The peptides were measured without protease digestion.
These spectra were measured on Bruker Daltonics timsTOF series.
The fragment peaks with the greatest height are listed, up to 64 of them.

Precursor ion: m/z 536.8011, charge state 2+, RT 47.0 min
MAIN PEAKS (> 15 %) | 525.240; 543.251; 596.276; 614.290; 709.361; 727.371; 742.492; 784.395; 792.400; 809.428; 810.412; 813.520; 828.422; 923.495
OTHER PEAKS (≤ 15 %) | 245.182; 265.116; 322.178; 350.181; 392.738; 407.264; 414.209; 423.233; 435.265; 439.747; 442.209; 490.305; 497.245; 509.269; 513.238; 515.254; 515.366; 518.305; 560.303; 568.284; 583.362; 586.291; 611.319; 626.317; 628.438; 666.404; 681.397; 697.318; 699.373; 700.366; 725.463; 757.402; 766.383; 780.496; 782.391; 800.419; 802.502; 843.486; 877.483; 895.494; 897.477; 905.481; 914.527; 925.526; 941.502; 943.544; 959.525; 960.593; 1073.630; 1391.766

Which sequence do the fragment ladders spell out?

Converting the precursor at m/z 536.8011 (2+) to neutral mass gives 1071.588 Da.

We read the y series from the C-terminus, starting from water plus a proton (19.018):
y2 245.182: +226.164 = a gap consistent with L/I + L/I
y? 780.496: +535.314 = a gap, left open
y? 943.544: +163.048 = Y
Step from the last y ion to MH+: 129.05 = E

b-ion ladder, read starting at the N-terminus, from a single proton (1.007):
b? 543.251: +542.244 = a gap, left open
b? 614.290: +71.039 = A
b? 727.371: +113.081 = L/I
b? 828.422: +101.051 = T
b? 941.502: +113.080 = L/I
Interval from the last b ion to the full peptide (MH+ less H2O): 113.08 = L/I

Joining the ladders at b 543.251 and y 780.496: 250.14 = a gap consistent with H + L/I

Reading, N- to C-terminus: EY(250.14 Da)ALTLL (unresolved stretches are given as masses). L = Leu or Ile.

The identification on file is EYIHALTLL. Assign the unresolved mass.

The gap of 250.14 is IH, calculated 250.143.
Whole peptide: calculated 1071.596 Da, measured 1071.588.

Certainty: firm, 99%
Peak labels: 245.182 = y2, 265.116 = a2, 414.209 = internal-YIH, 423.233 = internal-HALT, 435.265 = internal-IHAL, 515.254 = a4, 525.240 = b4-H2O, 543.251 = b4, 586.291 = a5, 596.276 = b5-H2O, 614.290 = b5, 699.373 = a6, 700.366 = a6 13C, 709.361 = b6-H2O, 727.371 = b6, 780.496 = y7, 800.419 = a7, 810.412 = b7-H2O, 828.422 = b7, 923.495 = b8-H2O, 925.526 = y8-H2O, 941.502 = b8, 943.544 = y8